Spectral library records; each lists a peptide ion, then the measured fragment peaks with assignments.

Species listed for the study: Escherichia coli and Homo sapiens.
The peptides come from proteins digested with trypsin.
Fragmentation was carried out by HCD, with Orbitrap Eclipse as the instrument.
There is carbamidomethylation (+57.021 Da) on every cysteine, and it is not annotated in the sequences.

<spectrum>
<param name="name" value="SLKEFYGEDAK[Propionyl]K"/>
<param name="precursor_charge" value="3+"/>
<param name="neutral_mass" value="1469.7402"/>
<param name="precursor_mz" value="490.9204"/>
<mass_to_charge>100.112 102.055 110.071 117.102 120.081 129.102 130.086 136.076 140.107 141.066 147.113 157.133 159.076 173.128 175.119 177.102 181.551 187.071 193.097 201.123 211.108 219.149 221.092 228.134 240.134 256.166 258.145 289.171 302.099 314.669 331.234 348.192 362.189 370.703 371.194 377.219 377.253 402.271 405.213 440.251 458.262 517.298 540.282 543.361 560.312 568.276 576.302 577.334 587.319 605.329 625.298 628.330 635.819 646.341 685.351 696.382 703.362 735.371 753.497 760.428 825.412 866.424 1013.491 1142.535</mass_to_charge>
<rel_int>47 106 77 55 323 447 107 999 486 53 167 64 111 557 89 80 46 127 97 138 58 47 60 114 97 79 50 84 47 54 334 230 47 171 163 49 189 262 110 93 128 561 64 56 46 48 46 74 89 377 58 76 108 209 102 64 679 58 582 51 67 65 53 55</rel_int>
<annotation>"" "immonium E" "" "" "immonium F" "y1-H2O" "y1-NH3" "immonium Y" "" "" "y1" "" "internal GE-CO" "a2" "" "" "" "internal GE" "internal YG-CO" "b2" "" "" "internal YG" "" "internal KE-H2O" "internal AK[Propionyl]" "internal KE" "" "internal GED" "y5-H2O 2+" "y2" "" "" "" "internal DAK[Propionyl]" "" "" "y3" "internal KEF" "b4-H2O" "b4" "y4" "" "" "" "internal KEFY" "" "a5" "b5-H2O" "b5" "" "y5-H2O" "y10 2+" "y5" "y6-H2O" "" "y6" "" "" "" "b7" "y7" "y8" "y9"</annotation>
</spectrum>
Assignment confidence: 0.90

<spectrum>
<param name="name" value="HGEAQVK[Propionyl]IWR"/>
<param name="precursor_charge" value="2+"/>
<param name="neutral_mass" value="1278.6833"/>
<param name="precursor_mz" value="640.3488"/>
<mass_to_charge>101.071 110.071 120.081 129.102 136.076 138.055 138.066 140.107 143.118 147.113 158.092 167.093 171.113 173.128 175.119 186.087 187.144 195.088 201.123 215.139 242.150 243.109 286.177 288.203 306.120 324.131 344.172 356.193 361.199 395.168 435.272 444.294 453.247 474.283 500.757 523.226 536.320 607.357 622.294 622.832 631.343 658.404 694.389 731.405 757.472 795.436 806.414 846.431 885.530 906.468 919.499 923.494 929.469 956.567 993.467 1000.505 1020.511 1037.536 1064.504 1085.609 1091.549 1108.573 1125.609 1142.629</mass_to_charge>
<rel_int>35 823 48 127 80 51 40 94 233 53 31 77 194 43 227 54 284 485 31 107 66 39 35 33 179 178 56 39 94 79 45 39 36 69 38 87 68 81 52 31 225 147 241 81 146 330 84 152 193 42 62 134 33 376 40 94 32 110 95 409 42 162 35 999</rel_int>
<annotation>"immonium Q" "immonium H" "" "" "" "" "" "" "" "" "y1-NH3" "a2" "" "" "y1" "" "" "b2" "" "" "" "" "" "" "b3-H2O" "b3" "y2-NH3" "" "y2" "b4" "" "" "" "y3" "" "b5" "" "" "b6" "" "parent-H2O 2+" "y4" "" "" "y5" "" "b7" "" "y6" "" "b8" "" "" "y7" "" "" "" "" "" "y8" "" "" "y9-NH3" "y9"</annotation>
</spectrum>
Assignment confidence: 0.90

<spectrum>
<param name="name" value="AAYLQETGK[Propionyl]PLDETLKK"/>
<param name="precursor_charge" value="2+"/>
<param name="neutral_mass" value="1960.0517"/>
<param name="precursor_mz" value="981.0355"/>
<mass_to_charge>129.102 136.075 140.107 147.113 181.553 211.144 242.150 242.186 244.166 249.160 258.109 261.123 275.208 277.155 306.145 326.171 343.197 348.193 371.193 388.292 391.234 405.214 419.229 454.230 455.214 489.340 538.252 547.288 556.263 600.373 618.382 651.335 665.316 669.347 676.331 733.410 759.367 762.917 763.414 771.922 777.378 797.439 815.452 828.465 894.993 895.493 909.998 925.538 943.546 972.525 1000.510 1018.520 1127.668 1184.689 1267.731 1285.737 1294.771 1295.776 1396.767 1414.779 1524.827 1525.813 1542.838 1655.920</mass_to_charge>
<rel_int>152 524 97 58 68 37 123 33 97 83 73 124 97 48 674 81 33 33 51 46 101 59 141 43 102 121 86 60 81 38 168 80 33 86 74 111 41 43 60 42 55 82 39 88 35 83 56 78 999 74 39 77 109 361 40 451 47 67 126 360 57 177 184 59</rel_int>
<annotation>"y1-H2O" "immonium Y" "" "y1" "" "internal PL" "internal LQ" "internal LK" "" "internal YL-CO" "internal QE" "" "y2" "internal YL" "b3" "internal PLD" "internal TGK[Propionyl]" "internal AYL" "internal LQE" "y3" "a4" "internal YLQ" "b4" "" "internal PLDE" "y4" "" "b5" "internal PLDET" "y5-H2O" "y5" "" "" "internal PLDETL" "b6" "y6" "b7-H2O" "y13-H2O 2+" "y13-NH3 2+" "y13 2+" "b7" "" "" "y14 2+" "" "" "y15 2+" "y8-H2O" "y8" "parent-NH3 2+" "b9-H2O" "b9" "y9" "y10" "y11-H2O" "y11" "" "" "y12-H2O" "y12" "y13-H2O" "y13-NH3" "y13" "y14"</annotation>
</spectrum>
Assignment confidence: 0.90